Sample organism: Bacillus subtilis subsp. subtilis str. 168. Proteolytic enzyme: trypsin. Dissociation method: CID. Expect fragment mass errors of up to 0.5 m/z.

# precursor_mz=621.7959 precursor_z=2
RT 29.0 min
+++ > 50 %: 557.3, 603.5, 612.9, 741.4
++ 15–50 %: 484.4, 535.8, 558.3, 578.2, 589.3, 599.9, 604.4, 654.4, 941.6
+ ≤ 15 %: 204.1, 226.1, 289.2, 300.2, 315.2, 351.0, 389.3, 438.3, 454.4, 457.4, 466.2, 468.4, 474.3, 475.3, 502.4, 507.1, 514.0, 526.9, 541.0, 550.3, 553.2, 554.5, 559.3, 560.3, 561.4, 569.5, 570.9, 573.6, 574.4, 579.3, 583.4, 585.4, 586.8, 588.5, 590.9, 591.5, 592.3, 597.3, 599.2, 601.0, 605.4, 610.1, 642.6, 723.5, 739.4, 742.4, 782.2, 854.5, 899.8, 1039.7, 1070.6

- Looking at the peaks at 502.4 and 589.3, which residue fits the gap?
  The difference is 86.9, which corresponds to serine (S), residue mass 87.0.

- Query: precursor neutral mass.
  The expression (m/z − 1.00728) × 2 evaluates to 1241.577 Da.

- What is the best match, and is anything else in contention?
  ATESISGETYGK
Assignment confidence: 0.99

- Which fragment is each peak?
  204.1 y2
389.3 b4
468.4 y4
474.3 a5
484.4 b5-18
502.4 b5
535.8 y10(2+)
589.3 b6
597.3 y5
612.9 prec-18(2+)
654.4 y6
723.5 y7-18
741.4 y7
742.4 y7 13C
854.5 y8
941.6 y9
1070.6 y10

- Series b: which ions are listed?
  b4, b5 and b6.

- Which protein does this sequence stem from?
  Alanine--tRNA ligase (alaS, O34526), residues 256 to 267.

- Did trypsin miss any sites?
  Zero missed sites.